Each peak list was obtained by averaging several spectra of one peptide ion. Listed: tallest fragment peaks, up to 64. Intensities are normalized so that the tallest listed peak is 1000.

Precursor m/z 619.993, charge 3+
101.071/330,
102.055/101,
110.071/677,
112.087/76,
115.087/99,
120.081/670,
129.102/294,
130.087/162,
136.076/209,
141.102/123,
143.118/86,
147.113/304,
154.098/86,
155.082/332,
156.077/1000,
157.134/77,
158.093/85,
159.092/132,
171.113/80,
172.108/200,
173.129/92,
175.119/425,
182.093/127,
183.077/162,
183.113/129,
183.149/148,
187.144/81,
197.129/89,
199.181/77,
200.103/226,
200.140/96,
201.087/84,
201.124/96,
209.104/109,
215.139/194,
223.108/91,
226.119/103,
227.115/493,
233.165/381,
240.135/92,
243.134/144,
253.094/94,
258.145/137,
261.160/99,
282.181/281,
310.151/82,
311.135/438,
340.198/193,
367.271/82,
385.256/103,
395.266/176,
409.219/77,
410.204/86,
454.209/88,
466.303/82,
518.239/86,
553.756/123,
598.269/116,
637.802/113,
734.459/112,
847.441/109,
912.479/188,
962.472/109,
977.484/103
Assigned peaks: 156.077 y1 +H | 227.115 y2 +A | 340.198 y3 +I | 734.459 y7 | 200.103 b2 +QA | 209.104 y2-18 | 182.093 b2-18 | 183.077 b2-17 | 310.151 b3-18 | 311.135 b3-17 | 409.219 b4-18 | 410.204 b4-17 | 454.209 b8-18^2 | 518.239 b9-18^2 | 553.756 b10-18^2 | 637.802 b12-18^2 | 101.071 a1 | 172.108 a2 | 240.135 internal-APA | 282.181 internal-PAL | 395.266 internal-PALI | 110.071 immonium H
Ranking:
- QAQVVM(ox)HDQAPALIIAH | strong, 90%
Mods: oxidation on M6
Molecular formula: C81H132N24O24S
Calculated monoisotopic mass: 1856.9567 Da
From protein: Dipeptide-binding protein (dppA, P23847)
Protein's organism: Escherichia coli

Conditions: Biological source: Escherichia coli. The fragmentation method was HCD.